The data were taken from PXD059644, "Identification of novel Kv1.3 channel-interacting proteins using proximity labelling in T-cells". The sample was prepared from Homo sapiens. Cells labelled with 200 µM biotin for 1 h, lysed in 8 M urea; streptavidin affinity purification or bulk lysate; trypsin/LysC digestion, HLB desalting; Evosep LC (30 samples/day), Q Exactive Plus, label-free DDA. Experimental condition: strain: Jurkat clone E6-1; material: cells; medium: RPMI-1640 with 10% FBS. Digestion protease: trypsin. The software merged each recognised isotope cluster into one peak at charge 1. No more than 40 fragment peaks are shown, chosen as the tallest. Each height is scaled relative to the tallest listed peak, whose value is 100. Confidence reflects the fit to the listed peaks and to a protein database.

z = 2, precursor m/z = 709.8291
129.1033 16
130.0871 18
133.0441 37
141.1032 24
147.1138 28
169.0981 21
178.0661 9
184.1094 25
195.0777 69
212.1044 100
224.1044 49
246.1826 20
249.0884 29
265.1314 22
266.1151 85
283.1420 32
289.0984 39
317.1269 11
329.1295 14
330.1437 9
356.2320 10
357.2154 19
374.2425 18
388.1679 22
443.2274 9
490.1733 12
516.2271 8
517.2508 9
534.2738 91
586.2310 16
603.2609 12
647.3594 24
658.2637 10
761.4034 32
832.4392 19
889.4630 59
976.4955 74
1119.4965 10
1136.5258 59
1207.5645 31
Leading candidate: NPAC(+57.02)SGANIC(+57.02)QVK - very strong
PTMs: carbamidomethylation on C4 and carbamidomethylation on C10
Formula: C56H95N19O20S2
Calculated mass: 1417.6442 Da
Mass error: -0.4 ppm
Backbone bonds with an ion: 11 of 12
Neutral mass: 1417.644 Da
Peak identities: y1-H2O+ 129.1033 | y1-NH3+ 130.0871 | imm(C(cam)) 133.0441 | int. PA-CO 141.1032 | y1+ 147.1138 | int. PA 169.0981 | a2+ 184.1094 | b2-NH3+ 195.0777 | b2+ 212.1044 | y2+ 246.1826 | b3-H2O+ 265.1314 | b3-NH3+ 266.1151 | b3+ 283.1420 | int. C(+57.02)Q 289.0984 | int. PAC(+57.02) 329.1295 | int. SGAN 330.1437 | y3-H2O+ 356.2320 | y3-NH3+ 357.2154 | y3+ 374.2425 | int. NIC(+57.02) 388.1679 | int. NIC(+57.02)Q 516.2271 | y4-NH3+ 517.2508 | y4+ 534.2738 | y5+ 647.3594 | b7+ 658.2637 | y6+ 761.4034 | y7+ 832.4392 | y8+ 889.4630 | y9+ 976.4955 | y10-NH3+ 1119.4965 | y10+ 1136.5258 | y11+ 1207.5645